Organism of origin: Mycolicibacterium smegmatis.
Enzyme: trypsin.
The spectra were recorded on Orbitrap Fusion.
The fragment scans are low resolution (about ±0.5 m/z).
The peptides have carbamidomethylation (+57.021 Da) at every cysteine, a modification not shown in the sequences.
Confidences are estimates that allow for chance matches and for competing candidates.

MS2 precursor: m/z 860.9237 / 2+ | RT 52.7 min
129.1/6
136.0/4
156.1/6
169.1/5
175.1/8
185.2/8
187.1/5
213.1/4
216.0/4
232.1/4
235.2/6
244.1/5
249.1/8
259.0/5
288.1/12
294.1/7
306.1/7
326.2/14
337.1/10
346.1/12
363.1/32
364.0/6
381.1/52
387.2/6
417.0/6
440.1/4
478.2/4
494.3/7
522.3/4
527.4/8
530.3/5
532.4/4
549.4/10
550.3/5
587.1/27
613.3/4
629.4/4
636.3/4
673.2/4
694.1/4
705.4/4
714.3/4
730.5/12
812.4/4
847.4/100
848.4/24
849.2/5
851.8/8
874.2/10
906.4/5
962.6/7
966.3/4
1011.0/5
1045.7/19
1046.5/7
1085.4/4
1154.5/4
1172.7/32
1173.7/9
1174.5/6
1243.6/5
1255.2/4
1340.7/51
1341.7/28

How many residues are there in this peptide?
Residues: 16.

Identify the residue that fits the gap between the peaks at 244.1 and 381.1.
They sit 137.0 apart, and that matches histidine (H) (residue mass 137.1).

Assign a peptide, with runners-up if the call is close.
- DQHPAPLDPNFTGVGR (99%)

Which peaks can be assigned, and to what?
y1 (175.1), y2 (232.1), y6 (636.3), y8 (847.4), y9 (962.6), y11 (1172.7), y11^2 (587.1), y12 (1243.6), y13 (1340.7), b2 (244.1), b3 (381.1), b4 (478.2), b5 (549.4), b8 (874.2), b10 (1085.4), y11-H2O (1154.5), y14-H2O^2 (730.5), b3-H2O (363.1), b5-NH3 (532.4), b6-NH3 (629.4), a2 (216.0), y8 iso1 (848.4), y11 iso1 (1173.7), y13 iso1 (1341.7)